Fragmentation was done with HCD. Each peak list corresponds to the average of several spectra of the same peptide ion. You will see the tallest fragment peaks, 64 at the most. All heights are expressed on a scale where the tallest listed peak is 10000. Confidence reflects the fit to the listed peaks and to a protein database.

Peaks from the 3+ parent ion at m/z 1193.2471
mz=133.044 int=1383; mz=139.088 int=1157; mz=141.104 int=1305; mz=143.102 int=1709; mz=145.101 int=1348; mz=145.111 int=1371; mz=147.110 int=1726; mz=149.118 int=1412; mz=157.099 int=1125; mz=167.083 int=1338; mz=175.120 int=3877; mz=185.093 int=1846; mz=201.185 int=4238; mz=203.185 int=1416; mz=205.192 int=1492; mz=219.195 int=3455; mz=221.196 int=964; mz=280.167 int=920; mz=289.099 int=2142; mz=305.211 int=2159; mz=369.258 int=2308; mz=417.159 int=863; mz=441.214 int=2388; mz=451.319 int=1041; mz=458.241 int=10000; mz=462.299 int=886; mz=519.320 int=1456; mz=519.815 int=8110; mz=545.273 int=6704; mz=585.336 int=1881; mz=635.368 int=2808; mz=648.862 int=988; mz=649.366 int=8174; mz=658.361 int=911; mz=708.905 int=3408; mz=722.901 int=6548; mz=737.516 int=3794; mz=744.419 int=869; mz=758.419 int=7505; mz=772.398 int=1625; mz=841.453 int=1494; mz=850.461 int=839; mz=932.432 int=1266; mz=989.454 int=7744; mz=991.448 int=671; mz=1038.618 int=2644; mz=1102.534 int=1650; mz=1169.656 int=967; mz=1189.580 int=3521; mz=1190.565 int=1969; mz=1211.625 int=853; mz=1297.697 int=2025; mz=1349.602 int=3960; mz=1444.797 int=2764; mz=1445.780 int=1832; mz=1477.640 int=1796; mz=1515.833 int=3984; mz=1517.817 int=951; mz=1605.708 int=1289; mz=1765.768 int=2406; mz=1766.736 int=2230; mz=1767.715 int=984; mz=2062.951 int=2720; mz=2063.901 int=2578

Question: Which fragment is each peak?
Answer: 133.044: imm(C(cam)) | 157.099: internal PS-28 | 167.083: internal PS-18 | 175.120: y1 | 185.093: internal PS | 289.099: internal C[Carbamidomethyl]Q | 305.211: cleaved tag | 369.258: b1^2 | 417.159: internal C[Carbamidomethyl]QQ | 441.214: y4-17 | 458.241: y4 | 462.299: b2^2 | 519.815: b3^2 | 545.273: y5 | 585.336: b4^2 | 649.366: b5^2 | 658.361: y6 | 722.901: b6^2 | 737.516: b1 | 758.419: b7^2 | 772.398: y7 | 841.453: b9-18^2 | 850.461: b9^2 | 932.432: y8 | 989.454: y9 | 1038.618: b3 | 1102.534: y10 | 1169.656: b4 | 1189.580: y11 | 1190.565: y11+i | 1349.602: y12 | 1444.797: b6 | 1445.780: b6+i | 1477.640: y13 | 1515.833: b7 | 1605.708: y14 | 1765.768: y15 | 2062.951: y18

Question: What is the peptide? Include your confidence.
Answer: [iTRAQ8plex]-K[iTRAQ8plex]WDMQFAPSIC[Carbamidomethyl]QQC[Carbamidomethyl]SIGC[Carbamidomethyl]NISPGER (prob. 0.99)

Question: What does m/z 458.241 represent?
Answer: You are looking at y4 at m/z 458.241, which corresponds to the last 4 residues (PGER), charge 1+.

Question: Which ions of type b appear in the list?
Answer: b1, b2, b3, b4, b5, b6, b7 and b9.

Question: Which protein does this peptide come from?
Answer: NADH-quinone oxidoreductase subunit G (nuoG, P33602), residues 218 to 242.